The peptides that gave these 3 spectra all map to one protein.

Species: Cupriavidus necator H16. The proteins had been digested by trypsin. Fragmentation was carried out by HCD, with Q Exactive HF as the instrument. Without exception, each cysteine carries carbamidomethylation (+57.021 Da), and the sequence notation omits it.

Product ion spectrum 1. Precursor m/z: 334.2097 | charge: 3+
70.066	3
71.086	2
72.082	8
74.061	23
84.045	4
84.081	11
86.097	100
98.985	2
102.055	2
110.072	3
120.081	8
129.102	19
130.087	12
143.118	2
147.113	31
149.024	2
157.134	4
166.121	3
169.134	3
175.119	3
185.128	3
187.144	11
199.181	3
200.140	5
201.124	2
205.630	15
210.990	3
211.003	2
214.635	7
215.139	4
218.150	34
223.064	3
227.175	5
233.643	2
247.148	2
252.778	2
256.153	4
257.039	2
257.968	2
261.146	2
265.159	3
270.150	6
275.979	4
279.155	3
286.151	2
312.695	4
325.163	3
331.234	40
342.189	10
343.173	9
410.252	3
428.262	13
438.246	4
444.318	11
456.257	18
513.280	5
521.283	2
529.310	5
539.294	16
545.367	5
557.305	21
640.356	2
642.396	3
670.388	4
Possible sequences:
1. ERGITILAK: confident
Peak labels:
y1++: 74.061
imm. E-H2O: 84.045
imm. K-NH3: 84.081
imm. L/I: 86.097
a1: 102.055
y1-H2O: 129.102
y1-NH3: 130.087
y1: 147.113
internal LA-CO: 157.134
y3++: 166.121
internal LA: 185.128
internal IT-CO: 187.144
internal IL-CO: 199.181
y2-H2O: 200.140
y2-NH3: 201.124
internal IT: 215.139
y2: 218.150
internal IL: 227.175
b5-H2O++: 270.150
b5++: 279.155
b2: 286.151
b3-H2O: 325.163
y3: 331.234
b3: 343.173
a4: 428.262
b4-H2O: 438.246
y4: 444.318
b4: 456.257
a5: 529.310
b5-H2O: 539.294
y5: 545.367
b5: 557.305
a6: 642.396
b6: 670.388

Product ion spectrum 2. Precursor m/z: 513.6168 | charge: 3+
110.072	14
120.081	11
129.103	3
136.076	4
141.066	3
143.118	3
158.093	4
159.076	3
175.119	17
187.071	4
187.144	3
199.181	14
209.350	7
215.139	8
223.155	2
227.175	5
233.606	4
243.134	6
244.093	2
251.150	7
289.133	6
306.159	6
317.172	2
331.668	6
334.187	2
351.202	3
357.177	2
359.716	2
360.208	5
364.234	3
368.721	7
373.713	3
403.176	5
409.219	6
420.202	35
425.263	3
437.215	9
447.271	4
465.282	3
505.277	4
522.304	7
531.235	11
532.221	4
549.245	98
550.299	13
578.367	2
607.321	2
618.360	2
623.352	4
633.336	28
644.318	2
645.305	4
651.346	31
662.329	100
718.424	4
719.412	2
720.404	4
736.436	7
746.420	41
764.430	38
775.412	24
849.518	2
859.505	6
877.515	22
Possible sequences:
1. GELHLTILLENMR: confident
Peak labels:
imm. H: 110.072
y1-NH3: 158.093
a2: 159.076
y1: 175.119
b2: 187.071
internal LT-CO: 187.144
internal IL-CO: 199.181
internal LT: 215.139
internal LH-CO: 223.155
internal IL: 227.175
internal EL: 243.134
internal EN: 244.093
internal LH: 251.150
y2-NH3: 289.133
y2: 306.159
b6-H2O++: 317.172
y5++: 331.668
internal LEN: 357.177
internal LHL: 364.234
b7-H2O++: 373.713
y3-NH3: 403.176
a4: 409.219
y3: 420.202
b4: 437.215
internal LHLT: 465.282
a5: 522.304
y4-H2O: 531.235
y4-NH3: 532.221
y4: 549.245
b5: 550.299
a6: 623.352
b6-H2O: 633.336
y5-H2O: 644.318
y5-NH3: 645.305
b6: 651.346
y5: 662.329
a7: 736.436
b7-H2O: 746.420
b7: 764.430
y6: 775.412
a8: 849.518
b8-H2O: 859.505
b8: 877.515

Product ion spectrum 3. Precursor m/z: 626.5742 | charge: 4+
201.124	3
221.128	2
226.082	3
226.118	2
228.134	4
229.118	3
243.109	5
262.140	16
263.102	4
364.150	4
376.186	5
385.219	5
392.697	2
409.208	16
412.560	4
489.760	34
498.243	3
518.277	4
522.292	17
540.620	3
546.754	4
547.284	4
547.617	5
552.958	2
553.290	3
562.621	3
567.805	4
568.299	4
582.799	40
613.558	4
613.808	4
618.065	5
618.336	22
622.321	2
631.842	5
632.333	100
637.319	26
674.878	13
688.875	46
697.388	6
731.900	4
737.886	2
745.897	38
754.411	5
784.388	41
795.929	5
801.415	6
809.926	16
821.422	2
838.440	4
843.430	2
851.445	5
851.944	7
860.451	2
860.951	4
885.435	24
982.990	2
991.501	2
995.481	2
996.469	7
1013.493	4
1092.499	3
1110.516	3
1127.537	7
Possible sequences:
1. IDRPGARPDWVINQTFDLFDK: confident
Peak labels:
a2: 201.124
internal PGA: 226.118
internal IN: 228.134
b2: 229.118
internal NQ: 243.109
y2: 262.140
internal FD: 263.102
internal TFD: 364.150
internal FDL: 376.186
b3: 385.219
y6++: 392.697
y3: 409.208
b9++: 489.760
y8-H2O++: 498.243
y4: 522.292
b10++: 582.799
prec-NH3++++: 622.321
b11++: 632.333
y5: 637.319
b12++: 688.875
b13++: 745.897
y6: 784.388
b14-NH3++: 801.415
b14++: 809.926
b15-H2O++: 851.445
b15-NH3++: 851.944
b15++: 860.451
b15++ isotope: 860.951
y7: 885.435
y16++: 982.990
b17++: 991.501
y8-H2O: 995.481
y8-NH3: 996.469
y8: 1013.493
y9-NH3: 1110.516
y9: 1127.537

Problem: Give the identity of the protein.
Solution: Large ribosomal subunit assembly factor BipA (typA, Q0K9D1).

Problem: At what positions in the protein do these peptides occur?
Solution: ERGITILAK (51-59), IDRPGARPDWVINQTFDLFDK (130-150), GELHLTILLENMR (363-375).

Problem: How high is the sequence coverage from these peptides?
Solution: Residues covered: 43; residues in the protein: 606; coverage: 7%.